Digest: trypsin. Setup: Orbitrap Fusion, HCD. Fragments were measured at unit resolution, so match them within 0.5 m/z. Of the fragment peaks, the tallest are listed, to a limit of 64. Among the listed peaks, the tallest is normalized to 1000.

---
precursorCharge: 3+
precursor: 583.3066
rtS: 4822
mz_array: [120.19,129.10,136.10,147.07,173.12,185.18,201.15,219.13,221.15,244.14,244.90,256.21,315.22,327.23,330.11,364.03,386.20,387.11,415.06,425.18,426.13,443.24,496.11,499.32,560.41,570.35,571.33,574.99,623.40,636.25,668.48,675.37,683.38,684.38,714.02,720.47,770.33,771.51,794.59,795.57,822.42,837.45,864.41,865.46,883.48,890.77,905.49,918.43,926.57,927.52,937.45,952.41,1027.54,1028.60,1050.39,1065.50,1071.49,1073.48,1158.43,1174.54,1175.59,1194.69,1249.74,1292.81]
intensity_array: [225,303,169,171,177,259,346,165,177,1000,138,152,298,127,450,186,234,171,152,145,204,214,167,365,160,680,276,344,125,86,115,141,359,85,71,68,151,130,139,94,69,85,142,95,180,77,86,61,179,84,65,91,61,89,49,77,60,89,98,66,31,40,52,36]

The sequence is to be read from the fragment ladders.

Neutral precursor mass: 1746.898 Da, from m/z 583.3066 at charge 3+.

y ladder, read from the C-terminal end, beginning with water plus a proton (19.018):
y1 147.07: +128.05 = K/Q
y2 244.14: +97.07 = P
y3 315.22: +71.08 = A
y4 386.20: +70.98 = A
y5 499.32: +113.12 = L/I
y6 570.35: +71.03 = A
y7 683.38: +113.03 = L/I
y9 926.57: +243.19 = possibly D + K/Q, or E + N, or G + W, or R + S (order not shown)
y10 1073.48: +146.91 = F
y11 1174.54: +101.06 = T
Step from the last y ion to MH+: 573.37 = an open gap

The b ladder begins at 1.007 (a proton) and is read from the N-terminus:
b ion 330.11: +329.10 = an open gap
b ion 443.24: +113.13 = L/I
b ion 675.37: +232.13 = possibly C + E, or M + T (order not shown)
b ion 937.45: +262.08 = possibly D + F, or D + M(+15.99), or M + M, or V + Y (order not shown)
b ion 1065.50: +128.05 = K/Q
b ion 1249.74: +184.24 = possibly A + L/I, or P + S (order not shown)

Between the cleavages of b 443.24 and y 1174.54, by the precursor mass: 131.13 = M
Between the cleavages of b 937.45 and y 926.57, by the precursor mass: 115.11 = D

Combined: (329.10 Da)LMTFD(K/Q)LALAAP(K/Q). These steps give only the mass of each gap. Mass does not tell L from I, so L stands for either.

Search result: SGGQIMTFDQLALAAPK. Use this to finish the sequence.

329.10 = SGGQ (calculated 329.134)
Peptide mass: 1746.897 Da (calculated).

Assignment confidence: 99%
Identified fragments: 147.07 = y1, 244.14 = y2, 315.22 = y3, 386.20 = y4, 499.32 = y5, 570.35 = y6, 683.38 = y7, 926.57 = y9, 1073.48 = y10, 1174.54 = y11, 330.11 = b4, 443.24 = b5, 675.37 = b7, 937.45 = b9, 1065.50 = b10, 1249.74 = b12, 129.10 = y1-H2O, 425.18 = b5-H2O, 426.13 = b5-NH3, 120.19 = immonium F, 571.33 = y6 13C, 684.38 = y7 13C, 927.52 = y9 13C, 1175.59 = y11 13C